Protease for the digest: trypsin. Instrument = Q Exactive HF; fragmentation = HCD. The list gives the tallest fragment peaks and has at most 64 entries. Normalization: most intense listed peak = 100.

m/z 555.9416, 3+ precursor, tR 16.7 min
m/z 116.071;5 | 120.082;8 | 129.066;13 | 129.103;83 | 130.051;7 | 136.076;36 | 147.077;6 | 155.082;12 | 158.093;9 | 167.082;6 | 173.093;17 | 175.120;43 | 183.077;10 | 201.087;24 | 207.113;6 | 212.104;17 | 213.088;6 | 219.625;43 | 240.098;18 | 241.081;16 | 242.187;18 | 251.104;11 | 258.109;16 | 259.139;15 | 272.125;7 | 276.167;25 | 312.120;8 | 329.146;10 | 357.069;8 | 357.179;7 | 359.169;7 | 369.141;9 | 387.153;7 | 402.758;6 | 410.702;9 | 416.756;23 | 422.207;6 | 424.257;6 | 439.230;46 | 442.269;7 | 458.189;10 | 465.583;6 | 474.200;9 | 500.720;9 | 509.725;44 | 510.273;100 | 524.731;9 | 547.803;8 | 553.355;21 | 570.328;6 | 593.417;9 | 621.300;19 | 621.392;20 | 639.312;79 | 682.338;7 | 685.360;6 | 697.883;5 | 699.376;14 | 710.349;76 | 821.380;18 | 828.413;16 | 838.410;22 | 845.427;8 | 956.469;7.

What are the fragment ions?
175.120 → y1
276.167 → y2
439.230 → y3
510.273 → y4
639.312 → y5
710.349 → y6
838.410 → y7
242.187 → b2
442.269 → b4
570.328 → b5
699.376 → b6
828.413 → b7
956.469 → b8
158.093 → y1-NH3
259.139 → y2-NH3
422.207 → y3-NH3
621.300 → y5-H2O
821.380 → y7-NH3
410.702 → y7-H2O^2
424.257 → b4-H2O
682.338 → b6-NH3
173.093 → int AE-CO
183.077 → int AE-H2O
201.087 → int AE
240.098 → int EQ-H2O
258.109 → int EQ
272.125 → int AEA
329.146 → int AEQ
369.141 → int EQE-H2O
387.153 → int EQE
458.189 → int AEQE
136.076 → imm. Y

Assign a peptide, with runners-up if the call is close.
LKAEQEEQAEAYTR
Reliability: 98%